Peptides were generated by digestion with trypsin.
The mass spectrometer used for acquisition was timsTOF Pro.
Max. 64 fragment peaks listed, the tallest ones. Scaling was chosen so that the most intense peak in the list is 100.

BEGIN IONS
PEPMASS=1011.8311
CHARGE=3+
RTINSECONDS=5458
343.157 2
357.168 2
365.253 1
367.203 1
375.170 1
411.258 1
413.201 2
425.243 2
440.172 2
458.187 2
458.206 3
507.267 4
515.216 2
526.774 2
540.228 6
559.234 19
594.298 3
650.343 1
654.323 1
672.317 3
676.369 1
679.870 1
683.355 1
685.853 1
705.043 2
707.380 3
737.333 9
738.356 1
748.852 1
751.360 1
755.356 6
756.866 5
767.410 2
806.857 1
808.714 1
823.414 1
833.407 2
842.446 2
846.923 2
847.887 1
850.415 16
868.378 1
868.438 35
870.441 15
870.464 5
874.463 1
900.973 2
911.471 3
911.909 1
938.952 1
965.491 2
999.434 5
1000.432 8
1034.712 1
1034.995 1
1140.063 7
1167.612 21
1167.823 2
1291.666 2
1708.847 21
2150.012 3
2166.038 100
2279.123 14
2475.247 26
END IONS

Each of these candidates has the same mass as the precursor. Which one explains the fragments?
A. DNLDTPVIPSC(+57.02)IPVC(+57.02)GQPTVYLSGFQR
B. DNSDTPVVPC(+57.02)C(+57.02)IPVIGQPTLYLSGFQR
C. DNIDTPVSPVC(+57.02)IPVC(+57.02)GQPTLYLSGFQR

Candidate A, DNLDTPVIPSC(+57.02)IPVC(+57.02)GQPTVYLSGFQR. Number of matched b and y ions: 19 for A, 4 for B and 11 for C.

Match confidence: 99%
Peak labels: [(343.157, "b3"), (411.258, "int TPVI"), (413.201, "int DTPV"), (440.172, "b4-18"), (458.187, "b4"), (458.206, "int IPSC(+57.02)"), (507.267, "y4"), (526.774, "y9-18^2+"), (559.234, "b5"), (594.298, "y5"), (654.323, "int PVIPSC(+57.02)"), (707.380, "y6"), (755.356, "b7"), (756.866, "y13^2+"), (868.438, "b8"), (870.441, "y7"), (911.471, "y16^2+"), (965.491, "b9"), (1034.995, "y18^2+"), (1140.063, "y20^2+"), (1167.612, "y10"), (1708.847, "y15"), (2166.038, "y19"), (2279.123, "y20"), (2475.247, "y22")]